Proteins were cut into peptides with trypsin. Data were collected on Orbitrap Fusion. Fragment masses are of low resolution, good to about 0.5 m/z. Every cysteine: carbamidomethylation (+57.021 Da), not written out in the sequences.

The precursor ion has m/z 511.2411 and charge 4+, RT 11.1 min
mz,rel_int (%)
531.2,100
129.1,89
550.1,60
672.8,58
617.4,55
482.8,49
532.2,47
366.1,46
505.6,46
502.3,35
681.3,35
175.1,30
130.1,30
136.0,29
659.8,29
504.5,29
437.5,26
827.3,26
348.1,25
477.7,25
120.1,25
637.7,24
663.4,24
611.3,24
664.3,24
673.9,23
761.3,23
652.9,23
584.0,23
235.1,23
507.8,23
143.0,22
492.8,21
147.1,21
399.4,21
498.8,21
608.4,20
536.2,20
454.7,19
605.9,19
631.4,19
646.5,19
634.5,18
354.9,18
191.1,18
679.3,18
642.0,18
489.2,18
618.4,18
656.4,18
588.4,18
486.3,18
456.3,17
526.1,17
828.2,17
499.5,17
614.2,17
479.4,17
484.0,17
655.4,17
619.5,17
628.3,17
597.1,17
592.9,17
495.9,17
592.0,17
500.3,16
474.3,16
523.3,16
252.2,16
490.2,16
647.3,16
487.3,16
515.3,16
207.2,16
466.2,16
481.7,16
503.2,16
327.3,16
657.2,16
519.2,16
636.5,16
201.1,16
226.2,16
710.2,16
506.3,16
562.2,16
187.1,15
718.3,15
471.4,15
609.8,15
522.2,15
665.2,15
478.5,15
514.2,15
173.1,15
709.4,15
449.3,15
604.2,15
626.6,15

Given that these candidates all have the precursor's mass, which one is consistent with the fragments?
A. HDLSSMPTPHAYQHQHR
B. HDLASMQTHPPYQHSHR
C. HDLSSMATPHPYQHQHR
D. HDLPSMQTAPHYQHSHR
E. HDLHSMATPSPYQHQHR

The answer is D, HDLPSMQTAPHYQHSHR. Compare the matched b and y ions: 7 for A, 11 for B, 6 for C, 16 for D and 10 for E.

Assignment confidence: very strong, 99%
Peaks accounted for: imm Y = 136.0 | y1 = 175.1 | b3-H2O = 348.1 | b3 = 366.1 | y4-NH3 = 519.2 | y8^2 = 531.2 | y4 = 536.2 | b5 = 550.1 | b11^2 or y10-H2O^2 = 608.4 | y10^2 = 617.4 | y5 = 664.3 | b6 or y11^2 = 681.3 | y6 = 827.3 | y6 13C = 828.2